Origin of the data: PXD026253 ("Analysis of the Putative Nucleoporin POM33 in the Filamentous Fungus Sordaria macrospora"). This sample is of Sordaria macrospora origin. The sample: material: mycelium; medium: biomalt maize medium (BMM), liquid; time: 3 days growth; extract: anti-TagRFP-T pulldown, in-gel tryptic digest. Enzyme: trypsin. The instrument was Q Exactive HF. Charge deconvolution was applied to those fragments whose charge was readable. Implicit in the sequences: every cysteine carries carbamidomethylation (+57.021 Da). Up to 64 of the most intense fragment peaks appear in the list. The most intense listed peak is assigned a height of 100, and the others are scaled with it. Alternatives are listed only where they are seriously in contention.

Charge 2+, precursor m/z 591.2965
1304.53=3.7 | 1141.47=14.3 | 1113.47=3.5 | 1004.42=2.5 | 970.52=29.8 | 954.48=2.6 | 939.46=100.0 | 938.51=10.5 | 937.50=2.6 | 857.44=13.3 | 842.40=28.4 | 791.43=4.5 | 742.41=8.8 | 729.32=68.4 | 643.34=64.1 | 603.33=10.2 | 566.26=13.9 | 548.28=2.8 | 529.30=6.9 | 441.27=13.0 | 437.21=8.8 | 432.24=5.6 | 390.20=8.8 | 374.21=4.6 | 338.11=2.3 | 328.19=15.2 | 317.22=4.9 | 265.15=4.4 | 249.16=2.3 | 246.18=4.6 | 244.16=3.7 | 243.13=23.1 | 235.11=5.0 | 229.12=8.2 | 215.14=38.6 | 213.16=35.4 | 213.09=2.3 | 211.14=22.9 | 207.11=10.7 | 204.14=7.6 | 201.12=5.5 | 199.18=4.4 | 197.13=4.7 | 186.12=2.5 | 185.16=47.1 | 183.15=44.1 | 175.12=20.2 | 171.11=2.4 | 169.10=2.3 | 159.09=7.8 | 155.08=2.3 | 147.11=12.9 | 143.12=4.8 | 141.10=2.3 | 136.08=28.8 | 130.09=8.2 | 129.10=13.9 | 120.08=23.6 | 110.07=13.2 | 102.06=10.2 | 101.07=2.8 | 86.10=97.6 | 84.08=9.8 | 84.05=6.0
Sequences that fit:
  LEPLYEFDR (secure)
Mods: none; Molecular formula: C55H80N12O17; Monoisotopic mass: 1180.5764 Da; Precursor error: +1.7 ppm; Cleavages seen: 6 of 8; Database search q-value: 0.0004; From protein: Major facilitator superfamily (MFS) profile domain-containing protein (SMACR_08653, A0A8S8ZLE2); Protein's organism: Sordaria macrospora; Observed mass: 1180.578 Da
Ions assigned: 939.46: y7, 86.10: immonium L/I, 729.32: y5, 183.15: internal-PL-CO, 215.14: a2, 136.08: immonium Y, 842.40: y6, 120.08: immonium F, 243.13: b2, 211.14: internal-PL, 175.12: y1, 566.26: y4, 102.06: immonium E, 437.21: y3, 84.05: immonium E-H2O, 374.21: internal-PLY